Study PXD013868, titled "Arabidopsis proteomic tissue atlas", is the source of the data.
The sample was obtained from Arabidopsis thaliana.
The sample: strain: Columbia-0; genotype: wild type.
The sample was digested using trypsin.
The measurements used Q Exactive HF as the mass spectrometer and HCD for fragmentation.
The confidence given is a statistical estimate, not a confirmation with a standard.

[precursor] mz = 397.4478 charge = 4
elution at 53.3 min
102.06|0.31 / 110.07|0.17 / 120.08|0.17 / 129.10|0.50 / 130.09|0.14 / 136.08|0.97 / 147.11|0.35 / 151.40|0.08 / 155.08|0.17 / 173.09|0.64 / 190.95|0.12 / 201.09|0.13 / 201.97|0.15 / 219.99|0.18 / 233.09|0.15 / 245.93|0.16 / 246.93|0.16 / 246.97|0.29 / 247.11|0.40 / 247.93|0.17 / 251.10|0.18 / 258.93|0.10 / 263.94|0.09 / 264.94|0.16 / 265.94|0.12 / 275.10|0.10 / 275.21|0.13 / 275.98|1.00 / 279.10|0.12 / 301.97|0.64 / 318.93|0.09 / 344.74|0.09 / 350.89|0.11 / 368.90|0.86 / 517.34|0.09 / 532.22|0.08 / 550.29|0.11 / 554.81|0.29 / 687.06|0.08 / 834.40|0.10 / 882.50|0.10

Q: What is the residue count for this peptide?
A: Length: 13 residues.

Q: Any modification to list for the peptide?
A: No, there is none to report.

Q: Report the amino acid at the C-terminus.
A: Lysine (K)

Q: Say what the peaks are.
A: 147.11: y(1) +K; 275.21: y(2) +K; 517.34: y(4) +LE; 882.50: y(7) +HDL; 554.81: y(9)^2 +PE; 201.09: b(2) +AE; 129.10: y(1)-18; 130.09: y(1)-17; 173.09: a(2); 102.06: imm E; 110.07: imm H; 136.08: imm Y

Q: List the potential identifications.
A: AEYDPEHDLLEKK
Estimated confidence: 0.99

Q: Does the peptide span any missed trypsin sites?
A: 1; cleavage was missed after K12.